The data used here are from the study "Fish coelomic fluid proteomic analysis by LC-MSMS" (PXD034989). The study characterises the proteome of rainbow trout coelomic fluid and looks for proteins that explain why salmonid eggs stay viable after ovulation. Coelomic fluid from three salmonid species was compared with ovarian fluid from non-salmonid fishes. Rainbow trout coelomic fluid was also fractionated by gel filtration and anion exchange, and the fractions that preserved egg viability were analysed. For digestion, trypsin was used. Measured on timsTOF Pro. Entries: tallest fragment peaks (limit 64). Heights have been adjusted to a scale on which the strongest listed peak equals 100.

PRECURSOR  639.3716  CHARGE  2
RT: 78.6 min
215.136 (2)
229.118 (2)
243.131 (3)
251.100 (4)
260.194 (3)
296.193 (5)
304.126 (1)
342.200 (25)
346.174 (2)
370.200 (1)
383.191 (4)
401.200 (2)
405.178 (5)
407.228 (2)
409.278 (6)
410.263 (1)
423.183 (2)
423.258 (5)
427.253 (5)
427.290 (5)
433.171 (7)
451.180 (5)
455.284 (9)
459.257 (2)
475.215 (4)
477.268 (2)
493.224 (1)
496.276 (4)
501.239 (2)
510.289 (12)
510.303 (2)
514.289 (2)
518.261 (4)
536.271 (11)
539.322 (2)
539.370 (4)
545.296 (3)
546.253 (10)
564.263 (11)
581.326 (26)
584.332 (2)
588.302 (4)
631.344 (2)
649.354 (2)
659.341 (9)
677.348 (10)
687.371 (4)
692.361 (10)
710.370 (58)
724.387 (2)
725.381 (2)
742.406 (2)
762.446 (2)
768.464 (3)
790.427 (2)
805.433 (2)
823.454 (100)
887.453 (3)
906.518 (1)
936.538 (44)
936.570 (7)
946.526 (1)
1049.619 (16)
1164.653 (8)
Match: LDLLIEASYIK (prob. 99%)
Mass error: +0.6 ppm
Explained intensity: 69%
Cleavages seen: 9 of 10
Residues the ladder does not order: I10-K11
Ion assignments: y2 +IK 260.19, y3 +Y 423.26, y4 +S 510.29, y5 +A 581.33, y6 +E 710.37, y7 +I 823.45, y8 +L 936.54, y9 +L 1049.62, y10 +D 1164.65, b2 +LD 229.12, b3 +L 342.20, b4 +L 455.28, y6-H2O 692.36, y7-H2O 805.43, a4 427.29, internal IE-CO 215.14, internal IE 243.13, internal SY 251.10, internal IEAS 401.20, internal LIEA 427.25, internal EASY 451.18